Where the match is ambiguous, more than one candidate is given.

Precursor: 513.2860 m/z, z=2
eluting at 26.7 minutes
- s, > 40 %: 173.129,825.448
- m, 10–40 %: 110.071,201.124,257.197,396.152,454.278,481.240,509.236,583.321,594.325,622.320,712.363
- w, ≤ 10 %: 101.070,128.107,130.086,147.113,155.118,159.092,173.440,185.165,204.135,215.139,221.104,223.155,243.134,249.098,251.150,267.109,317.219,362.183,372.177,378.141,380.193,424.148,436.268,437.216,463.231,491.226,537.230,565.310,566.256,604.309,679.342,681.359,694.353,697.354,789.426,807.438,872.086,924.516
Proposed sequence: TVIEEHLGK
ID confidence: 0.99
Modifications: none
Molecular formula: C45H76N12O15
Monoisotopic mass: 1024.5553 Da
Bonds covered: 8 of 8
Neutral mass: 1024.557 Da
Labelled peaks:
110.071: imm(H)
130.086: y1-NH3
147.113: y1
173.129: a2
201.124: b2
204.135: y2
215.139: int(IE-CO)
223.155: int(HL-CO)
243.134: int(IE)
249.098: int(EH-H2O)
251.150: int(HL)
267.109: int(EH)
317.219: y3
362.183: int(EHL-H2O)
372.177: int(IEE)
378.141: int(EEH-H2O)
380.193: int(EHL)
396.152: int(EEH)
436.268: y4-H2O
437.216: int(EHLG)
454.278: y4
509.236: int(IEEH)
565.310: y5-H2O
583.321: y5
694.353: y6-H2O
712.363: y6
807.438: y7-H2O
825.448: y7
924.516: y8

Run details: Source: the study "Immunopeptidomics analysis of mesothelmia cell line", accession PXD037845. The biological material was derived from Homo sapiens. Protease treatment was omitted before the peptides were measured. Tandem mass spectra were obtained on Orbitrap Fusion.